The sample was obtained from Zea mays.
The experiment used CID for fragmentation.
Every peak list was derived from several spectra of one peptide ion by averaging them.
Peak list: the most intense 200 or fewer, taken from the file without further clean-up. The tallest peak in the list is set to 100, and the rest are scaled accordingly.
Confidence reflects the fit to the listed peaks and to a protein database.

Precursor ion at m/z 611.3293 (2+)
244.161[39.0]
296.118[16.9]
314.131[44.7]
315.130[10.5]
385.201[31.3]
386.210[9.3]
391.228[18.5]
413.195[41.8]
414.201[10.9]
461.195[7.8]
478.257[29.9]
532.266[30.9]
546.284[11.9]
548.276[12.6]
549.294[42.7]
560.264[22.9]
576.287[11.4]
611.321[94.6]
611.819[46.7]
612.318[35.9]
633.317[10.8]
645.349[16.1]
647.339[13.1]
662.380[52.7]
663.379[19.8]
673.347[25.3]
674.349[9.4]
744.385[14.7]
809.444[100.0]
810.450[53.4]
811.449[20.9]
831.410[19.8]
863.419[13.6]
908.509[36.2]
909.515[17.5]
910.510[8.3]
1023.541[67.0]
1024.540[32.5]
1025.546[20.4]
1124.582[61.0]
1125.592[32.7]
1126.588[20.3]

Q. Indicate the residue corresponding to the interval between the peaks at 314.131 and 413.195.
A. Gap of 99.064 observed, consistent with residue mass 99.068 for valine (V).

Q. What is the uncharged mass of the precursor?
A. 1220.644 Da, found by subtracting 1.00728 from the m/z and multiplying the difference by 2.

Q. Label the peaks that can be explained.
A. 244.161: y(2), 296.118: b(3)-H2O, 314.131: b(3), 315.130: b(3) isotope, 385.201: a(4), 386.210: a(4) isotope, 391.228: y(3), 413.195: b(4), 414.201: b(4) isotope, 478.257: y(4), 532.266: y(5)-NH3, 549.294: y(5), 560.264: b(5), 611.321: precursor++, 611.819: precursor++ isotope, 612.318: precursor++ 2nd isotope, 645.349: y(6)-NH3, 662.380: y(6), 663.379: y(6) isotope, 673.347: b(6), 674.349: b(6) isotope, 744.385: b(7), 809.444: y(7), 810.450: y(7) isotope, 811.449: y(7) 2nd isotope, 831.410: b(8), 908.509: y(8), 909.515: y(8) isotope, 910.510: y(8) 2nd isotope, 1023.541: y(9), 1024.540: y(9) isotope, 1025.546: y(9) 2nd isotope, 1124.582: y(10), 1125.592: y(10) isotope, 1126.588: y(10) 2nd isotope

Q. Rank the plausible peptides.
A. PTDVFLASFPK
Certainty: 99%
Not ruled out: n/a

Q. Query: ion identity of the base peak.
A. That's y(7) at m/z 809.444, in other words the last 7 residues (FLASFPK), charge 1+.

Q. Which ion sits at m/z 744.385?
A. The ion at m/z 744.385 is b(7), corresponding to the first 7 residues (PTDVFLA), charge 1+.

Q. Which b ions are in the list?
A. b3, b4, b5, b6, b7 and b8.

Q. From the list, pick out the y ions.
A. y2, y3, y4, y5, y6, y7, y8, y9 and y10.